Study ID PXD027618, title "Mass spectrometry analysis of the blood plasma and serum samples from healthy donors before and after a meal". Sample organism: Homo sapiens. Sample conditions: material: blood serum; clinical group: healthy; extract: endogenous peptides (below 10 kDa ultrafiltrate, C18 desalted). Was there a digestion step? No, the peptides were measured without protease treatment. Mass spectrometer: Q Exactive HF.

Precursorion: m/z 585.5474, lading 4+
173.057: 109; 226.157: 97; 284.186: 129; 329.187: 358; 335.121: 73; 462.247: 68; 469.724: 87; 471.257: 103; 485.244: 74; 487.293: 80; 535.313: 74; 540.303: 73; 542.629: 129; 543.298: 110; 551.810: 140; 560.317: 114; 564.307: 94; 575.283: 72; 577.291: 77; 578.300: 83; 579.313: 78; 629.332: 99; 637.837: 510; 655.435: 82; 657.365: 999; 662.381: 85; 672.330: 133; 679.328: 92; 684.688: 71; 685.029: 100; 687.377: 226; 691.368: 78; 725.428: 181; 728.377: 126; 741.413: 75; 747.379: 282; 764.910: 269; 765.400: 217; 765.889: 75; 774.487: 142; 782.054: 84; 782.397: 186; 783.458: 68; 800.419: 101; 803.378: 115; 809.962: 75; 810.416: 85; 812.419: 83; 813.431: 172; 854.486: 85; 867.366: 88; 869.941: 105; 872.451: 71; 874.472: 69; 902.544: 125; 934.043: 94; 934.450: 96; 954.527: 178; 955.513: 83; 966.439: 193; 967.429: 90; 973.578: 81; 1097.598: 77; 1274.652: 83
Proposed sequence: VGMGQKDSYVGDEAQSKRGILT
Probability correct: 99%
Formula: C98H163N29O35S
Theoretical neutral mass: 2338.1587 Da
Precursor error: +0.8 ppm
Matched intensity: 30%
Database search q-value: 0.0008
Order taken from the database: G4-K6, G11-D12, S16-T22
Fragment annotation: y9^2+ (487.293), y10-NH3^2+ (543.298), y10^2+ (551.810), y12-NH3^2+ (629.332), y12^2+ (637.837), y19^3+ (684.688), y13^2+ (687.377), y20^3+ (728.377), y21^3+ (747.379), y7 (774.487), b8 (803.378), y15^2+ (812.419), y16^2+ (869.941), y8 (902.544), b9 (966.439), y9 (973.578), y12 (1274.652)